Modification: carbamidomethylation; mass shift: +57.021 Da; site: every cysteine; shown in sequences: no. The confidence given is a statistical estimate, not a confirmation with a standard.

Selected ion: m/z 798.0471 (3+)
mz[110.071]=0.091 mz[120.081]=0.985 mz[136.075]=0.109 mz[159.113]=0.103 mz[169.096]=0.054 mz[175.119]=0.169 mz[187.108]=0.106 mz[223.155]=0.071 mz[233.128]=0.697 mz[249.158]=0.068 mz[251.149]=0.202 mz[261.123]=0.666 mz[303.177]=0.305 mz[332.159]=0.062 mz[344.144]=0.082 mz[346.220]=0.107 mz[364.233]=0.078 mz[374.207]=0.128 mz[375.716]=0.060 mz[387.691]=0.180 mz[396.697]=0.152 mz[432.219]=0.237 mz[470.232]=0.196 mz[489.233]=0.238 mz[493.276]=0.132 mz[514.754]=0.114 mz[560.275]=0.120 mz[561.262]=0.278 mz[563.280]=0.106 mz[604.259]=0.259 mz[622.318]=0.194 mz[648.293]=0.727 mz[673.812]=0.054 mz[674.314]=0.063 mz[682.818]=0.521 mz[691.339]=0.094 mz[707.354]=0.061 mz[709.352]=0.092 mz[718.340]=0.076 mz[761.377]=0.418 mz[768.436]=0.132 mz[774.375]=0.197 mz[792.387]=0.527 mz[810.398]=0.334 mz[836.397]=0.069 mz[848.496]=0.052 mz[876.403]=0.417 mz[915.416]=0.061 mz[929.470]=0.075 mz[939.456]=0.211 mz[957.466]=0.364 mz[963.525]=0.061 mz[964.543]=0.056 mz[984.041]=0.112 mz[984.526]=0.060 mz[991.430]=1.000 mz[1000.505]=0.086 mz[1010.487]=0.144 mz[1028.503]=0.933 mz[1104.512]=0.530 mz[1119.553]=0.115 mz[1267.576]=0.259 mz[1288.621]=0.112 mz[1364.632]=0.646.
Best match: HLLEESTFAPYIDDLSEEQR (almost certain, 99%)
Chemical formula: C105H158N26O38 | Monoisotopic mass: 2391.1230 Da | Error: -1.5 ppm | Cleavages seen: 18 of 19 | Protein's organism: Homo sapiens | Precursor neutral mass: 2391.119 Da | Residues the ladder does not order: H1-L2
Fragment annotation:
mz[110.071]=0.091 [imm(H)] mz[120.081]=0.985 [imm(F)] mz[136.075]=0.109 [imm(Y)] mz[159.113]=0.103 [n/a] mz[169.096]=0.054 [internal AP] mz[175.119]=0.169 [y1] mz[187.108]=0.106 [n/a] mz[223.155]=0.071 [a2] mz[233.128]=0.697 [internal PY-CO] mz[249.158]=0.068 [n/a] mz[251.149]=0.202 [b2] mz[261.123]=0.666 [internal PY] mz[303.177]=0.305 [y2] mz[332.159]=0.062 [internal APY] mz[344.144]=0.082 [internal IDD] mz[346.220]=0.107 [b3-H2O] mz[364.233]=0.078 [b3] mz[374.207]=0.128 [internal PYI] mz[375.716]=0.060 [n/a] mz[387.691]=0.180 [n/a] mz[396.697]=0.152 [b7-H2O 2+] mz[432.219]=0.237 [y3] mz[470.232]=0.196 [b8-H2O 2+] mz[489.233]=0.238 [internal PYID] mz[493.276]=0.132 [b4] mz[514.754]=0.114 [b9 2+] mz[560.275]=0.120 [n/a] mz[561.262]=0.278 [y4] mz[563.280]=0.106 [b10 2+] mz[604.259]=0.259 [internal PYIDD] mz[622.318]=0.194 [b5] mz[648.293]=0.727 [y5] mz[673.812]=0.054 [y11-H2O 2+] mz[674.314]=0.063 [y11-H2O 2+ M+1] mz[682.818]=0.521 [y11 2+] mz[691.339]=0.094 [b6-H2O] mz[707.354]=0.061 [n/a] mz[709.352]=0.092 [b6] mz[718.340]=0.076 [y12 2+] mz[761.377]=0.418 [y6] mz[768.436]=0.132 [n/a] mz[774.375]=0.197 [n/a] mz[792.387]=0.527 [n/a] mz[810.398]=0.334 [b7] mz[836.397]=0.069 [n/a] mz[848.496]=0.052 [n/a] mz[876.403]=0.417 [y7] mz[915.416]=0.061 [n/a] mz[929.470]=0.075 [a8] mz[939.456]=0.211 [b8-H2O] mz[957.466]=0.364 [b8] mz[963.525]=0.061 [n/a] mz[964.543]=0.056 [n/a] mz[984.041]=0.112 [n/a] mz[984.526]=0.060 [n/a] mz[991.430]=1.000 [y8] mz[1000.505]=0.086 [a9] mz[1010.487]=0.144 [b9-H2O] mz[1028.503]=0.933 [b9] mz[1104.512]=0.530 [y9] mz[1119.553]=0.115 [n/a] mz[1267.576]=0.259 [y10] mz[1288.621]=0.112 [b11] mz[1364.632]=0.646 [y11].

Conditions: The sample under study is from Homo sapiens. Fragmentation was carried out by HCD.